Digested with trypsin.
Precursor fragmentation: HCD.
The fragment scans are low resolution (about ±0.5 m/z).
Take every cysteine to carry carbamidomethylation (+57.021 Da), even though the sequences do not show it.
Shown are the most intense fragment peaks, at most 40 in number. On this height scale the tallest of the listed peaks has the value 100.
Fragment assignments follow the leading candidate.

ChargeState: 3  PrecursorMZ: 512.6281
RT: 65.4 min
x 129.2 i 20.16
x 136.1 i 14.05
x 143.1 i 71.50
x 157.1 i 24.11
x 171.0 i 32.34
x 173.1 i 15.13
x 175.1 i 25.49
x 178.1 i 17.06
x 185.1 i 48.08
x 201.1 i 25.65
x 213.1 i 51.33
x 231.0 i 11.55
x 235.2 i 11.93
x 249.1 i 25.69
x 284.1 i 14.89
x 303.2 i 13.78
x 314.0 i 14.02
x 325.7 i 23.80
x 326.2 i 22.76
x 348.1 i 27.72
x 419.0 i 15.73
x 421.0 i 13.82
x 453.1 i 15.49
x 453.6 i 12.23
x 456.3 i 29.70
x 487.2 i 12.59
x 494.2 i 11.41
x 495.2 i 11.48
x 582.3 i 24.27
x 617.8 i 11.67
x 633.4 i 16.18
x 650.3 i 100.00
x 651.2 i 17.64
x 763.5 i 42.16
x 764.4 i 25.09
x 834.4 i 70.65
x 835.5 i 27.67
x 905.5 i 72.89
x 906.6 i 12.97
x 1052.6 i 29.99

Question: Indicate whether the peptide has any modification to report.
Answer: The answer is no.

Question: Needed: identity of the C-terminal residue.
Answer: Arginine, written R.

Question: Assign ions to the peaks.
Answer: y1 +R at 175.1, y4 +PAL at 456.3, y6 +HG at 650.3, y6 2+ at 325.7, y7 +L at 763.5, y8 +A at 834.4, y9 +A at 905.5, y9 2+ at 453.1, y10 +F at 1052.6, b2 +VA at 171.0, b3 +L at 284.1, y1-H2O at 157.1, y6-NH3 at 633.4, y11-H2O 2+ at 582.3, a2 at 143.1, y6 isotope at 651.2, y7 isotope at 764.4, y8 isotope at 835.5, y9 isotope at 906.6

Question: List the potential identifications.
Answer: VALAEFAALHGPALR (0.99)